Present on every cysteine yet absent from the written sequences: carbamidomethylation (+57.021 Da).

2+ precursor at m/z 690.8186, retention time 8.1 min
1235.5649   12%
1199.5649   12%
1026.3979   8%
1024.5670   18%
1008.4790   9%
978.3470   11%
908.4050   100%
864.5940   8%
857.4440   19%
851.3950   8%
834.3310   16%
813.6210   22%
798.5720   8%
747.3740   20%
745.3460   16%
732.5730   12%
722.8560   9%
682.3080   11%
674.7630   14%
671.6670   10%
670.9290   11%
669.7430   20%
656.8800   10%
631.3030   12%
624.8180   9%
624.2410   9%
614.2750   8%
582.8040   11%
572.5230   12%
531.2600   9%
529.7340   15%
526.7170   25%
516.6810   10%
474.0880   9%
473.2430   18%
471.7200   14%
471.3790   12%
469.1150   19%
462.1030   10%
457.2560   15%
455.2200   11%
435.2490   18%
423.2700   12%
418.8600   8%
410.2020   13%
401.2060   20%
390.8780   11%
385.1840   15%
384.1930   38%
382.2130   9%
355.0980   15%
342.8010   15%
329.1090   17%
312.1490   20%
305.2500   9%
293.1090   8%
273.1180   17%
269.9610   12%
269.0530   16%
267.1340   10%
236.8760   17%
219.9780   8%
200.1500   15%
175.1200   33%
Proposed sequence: SGQTVYNTEPER (prob. 0.99)
Formula: C57H89N17O23; Explained intensity: 28%; Backbone bonds with an ion: 6 of 11; Source protein: Transducer protein BasT (basT, B0R6I4); Position in protein: 244-255; Organism: Halobacterium salinarum; Neutral mass: 1379.623 Da
Fragment ions:
* 175.1200 = y1
* 273.1180 = b3
* 384.1930 = y3-NH3
* 455.2200 = b5-H2O
* 473.2430 = b5
* 614.2750 = y5-NH3
* 631.3030 = y5
* 682.3080 = prec-NH3^2
* 745.3460 = y6
* 851.3950 = b8
* 908.4050 = y7

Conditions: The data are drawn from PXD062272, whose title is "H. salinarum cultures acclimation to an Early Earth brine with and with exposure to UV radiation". Sample from Halobacterium salinarum NRC-1. Conditions of this sample: strain: NRC-1; material: cell envelope extract; extract: cell envelope proteins, tryptic digest. Enzymatic digestion was performed using trypsin. Spectra were acquired on maXis.